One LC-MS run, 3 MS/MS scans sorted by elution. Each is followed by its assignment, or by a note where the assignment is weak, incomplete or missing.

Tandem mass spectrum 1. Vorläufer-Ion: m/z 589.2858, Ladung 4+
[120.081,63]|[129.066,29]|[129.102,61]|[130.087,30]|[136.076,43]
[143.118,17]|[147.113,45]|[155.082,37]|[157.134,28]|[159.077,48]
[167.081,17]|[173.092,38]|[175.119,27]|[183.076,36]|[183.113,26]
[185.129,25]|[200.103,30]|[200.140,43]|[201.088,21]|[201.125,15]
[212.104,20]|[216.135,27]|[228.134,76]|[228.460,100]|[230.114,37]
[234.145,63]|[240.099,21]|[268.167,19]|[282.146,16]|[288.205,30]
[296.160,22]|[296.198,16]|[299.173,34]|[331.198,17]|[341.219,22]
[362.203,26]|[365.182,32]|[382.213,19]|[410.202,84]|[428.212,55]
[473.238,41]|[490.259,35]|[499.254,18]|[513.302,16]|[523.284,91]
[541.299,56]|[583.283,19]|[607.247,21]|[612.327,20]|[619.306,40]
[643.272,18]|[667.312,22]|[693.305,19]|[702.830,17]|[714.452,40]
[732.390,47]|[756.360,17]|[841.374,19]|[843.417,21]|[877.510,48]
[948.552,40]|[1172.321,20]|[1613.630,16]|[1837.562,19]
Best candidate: EALNLAQMQEQTLQLEQQSK and an aluminium ion in place of three protons (+23.958 Da), position not fixed by the fragments 0.90
Source protein: ATPase family AAA domain-containing protein 3B (ATAD3B, Q5T9A4); Protein's organism: Homo sapiens
Fragment matches:
129.10 → y1-H2O
130.09 → y1-NH3
147.11 → y1
173.09 → a2
183.08 → b2-H2O
201.09 → b2
216.14 → y2-H2O
234.15 → y2
296.16 → b3-H2O
299.17 → internal ALN
341.22 → internal LNL
362.20 → y3
410.20 → b4-H2O
428.21 → b4
473.24 → y4-NH3
490.26 → y4
499.25 → y8++
513.30 → a5
523.28 → b5-H2O
541.30 → b5
612.33 → b6
643.27 → y5
756.36 → y6

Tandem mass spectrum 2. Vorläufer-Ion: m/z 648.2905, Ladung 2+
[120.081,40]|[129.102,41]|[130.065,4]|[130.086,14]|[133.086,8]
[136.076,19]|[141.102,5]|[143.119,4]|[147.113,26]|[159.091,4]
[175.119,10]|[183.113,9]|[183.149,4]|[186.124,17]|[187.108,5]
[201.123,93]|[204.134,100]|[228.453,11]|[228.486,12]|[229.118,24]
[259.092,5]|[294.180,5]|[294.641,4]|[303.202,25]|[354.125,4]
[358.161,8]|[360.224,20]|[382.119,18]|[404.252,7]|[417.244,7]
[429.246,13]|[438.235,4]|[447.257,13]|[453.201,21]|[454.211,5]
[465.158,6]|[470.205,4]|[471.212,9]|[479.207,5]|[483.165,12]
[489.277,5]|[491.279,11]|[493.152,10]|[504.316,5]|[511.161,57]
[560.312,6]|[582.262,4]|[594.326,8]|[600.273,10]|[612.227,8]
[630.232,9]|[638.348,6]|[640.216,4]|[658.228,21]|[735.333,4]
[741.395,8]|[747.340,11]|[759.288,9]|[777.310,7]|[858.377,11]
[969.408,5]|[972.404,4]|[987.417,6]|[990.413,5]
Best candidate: DLEEFFSTVGK + an aluminium ion in place of three protons (+23.958 Da) (site open) 0.90
Source protein: RNA-binding protein 39 (RBM39, Q14498); Protein's organism: Homo sapiens
Fragment matches:
120.08 → F immonium
129.10 → y1-H2O
130.09 → y1-NH3
147.11 → y1
186.12 → y2-H2O
187.11 → y2-NH3
201.12 → a2
204.13 → y2
229.12 → b2
303.20 → y3
354.13 → a3
382.12 → b3
404.25 → y4
483.17 → a4
491.28 → y5
493.15 → b4-H2O
511.16 → b4
582.26 → y10-NH3++
630.23 → a5
638.35 → y6
640.22 → b5-H2O
658.23 → b5

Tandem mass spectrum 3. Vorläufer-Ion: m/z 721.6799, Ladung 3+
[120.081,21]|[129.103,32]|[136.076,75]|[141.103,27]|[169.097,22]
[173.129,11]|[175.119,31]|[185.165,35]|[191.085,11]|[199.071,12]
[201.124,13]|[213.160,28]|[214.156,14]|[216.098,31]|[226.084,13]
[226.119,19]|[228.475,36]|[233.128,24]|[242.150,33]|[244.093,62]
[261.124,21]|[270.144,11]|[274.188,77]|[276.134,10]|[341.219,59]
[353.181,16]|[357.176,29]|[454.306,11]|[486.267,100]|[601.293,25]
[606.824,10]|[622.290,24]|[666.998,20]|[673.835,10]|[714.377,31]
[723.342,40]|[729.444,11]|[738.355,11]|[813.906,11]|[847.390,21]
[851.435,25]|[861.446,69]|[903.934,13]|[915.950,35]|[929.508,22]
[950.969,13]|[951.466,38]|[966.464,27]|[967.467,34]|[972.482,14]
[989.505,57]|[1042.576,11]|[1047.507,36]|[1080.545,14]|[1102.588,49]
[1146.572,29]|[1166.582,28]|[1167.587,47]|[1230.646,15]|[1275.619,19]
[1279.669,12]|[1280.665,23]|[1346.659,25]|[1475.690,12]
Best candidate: NELLS(-h2o)M(ox)EAEVCEKIGCLQR 0.10; alternatively NELLSM(ox)E(-h2o)AEVCEKIGCLQR 0.10; alternatively NELLSM(ox)EAE(-h2o)VCEKIGCLQR 0.10; alternatively NELLSM(ox)EAEVCE(-h2o)KIGCLQR 0.10
Positional isomers that this scan does not fully resolve.
Fragment matches (first sequence):
175.12 → y1
216.10 → a2
226.08 → b2-H2O
244.09 → b2
357.18 → b3
847.39 → y15++
903.93 → y16++
951.47 → y17-H2O++

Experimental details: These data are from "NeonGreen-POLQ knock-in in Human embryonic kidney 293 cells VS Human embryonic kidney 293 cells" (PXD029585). Biological source: Homo sapiens. Nuclear extracts (5 mg) immunoprecipitated with mNeonGreen-Trap magnetic agarose beads, on-bead trypsin/LysC digestion, C18 StageTip desalting; label-free nanoLC-MS/MS on Orbitrap Exploris 480. Sample details: strain: HEK-293T; material: nuclear extract; extract: mNeonGreen-Trap immunoprecipitation. Peptides were produced with trypsin as the protease. Instrument: Orbitrap Exploris 480, HCD.